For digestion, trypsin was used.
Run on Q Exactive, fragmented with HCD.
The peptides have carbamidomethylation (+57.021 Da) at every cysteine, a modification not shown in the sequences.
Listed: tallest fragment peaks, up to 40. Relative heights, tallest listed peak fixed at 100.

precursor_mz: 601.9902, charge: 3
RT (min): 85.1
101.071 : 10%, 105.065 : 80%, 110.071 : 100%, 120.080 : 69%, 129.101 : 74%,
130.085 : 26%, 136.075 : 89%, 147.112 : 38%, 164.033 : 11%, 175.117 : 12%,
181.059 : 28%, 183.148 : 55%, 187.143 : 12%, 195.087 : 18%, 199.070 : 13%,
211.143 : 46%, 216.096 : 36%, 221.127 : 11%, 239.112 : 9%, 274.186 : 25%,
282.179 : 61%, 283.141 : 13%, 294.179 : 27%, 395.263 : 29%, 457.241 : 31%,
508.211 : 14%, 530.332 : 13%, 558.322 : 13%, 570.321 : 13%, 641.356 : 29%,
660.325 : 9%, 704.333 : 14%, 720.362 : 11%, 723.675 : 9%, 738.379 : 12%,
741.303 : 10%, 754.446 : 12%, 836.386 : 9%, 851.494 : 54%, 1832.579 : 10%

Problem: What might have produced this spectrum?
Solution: SQETGHTIVPLALYFK (99%)

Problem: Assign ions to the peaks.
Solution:
imm. Q: 101.071
imm. H: 110.071
imm. F: 120.080
y1-H2O: 129.101
y1-NH3: 130.085
imm. Y: 136.075
y1: 147.112
int(PL-CO): 183.148
int(GH): 195.087
b2-NH3: 199.070
int(PL): 211.143
b2: 216.096
int(HT): 239.112
int(PLA): 282.179
y2: 294.179
int(PLAL): 395.263
y3: 457.241
int(PLALY): 558.322
y4: 570.321
y5: 641.356
b7: 741.303
y6: 754.446
b8-H2O: 836.386
y7: 851.494

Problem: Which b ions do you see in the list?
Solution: b2 and b7.

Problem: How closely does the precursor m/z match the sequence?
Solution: With a calculated m/z of 601.9928, the error comes to -4.4 ppm.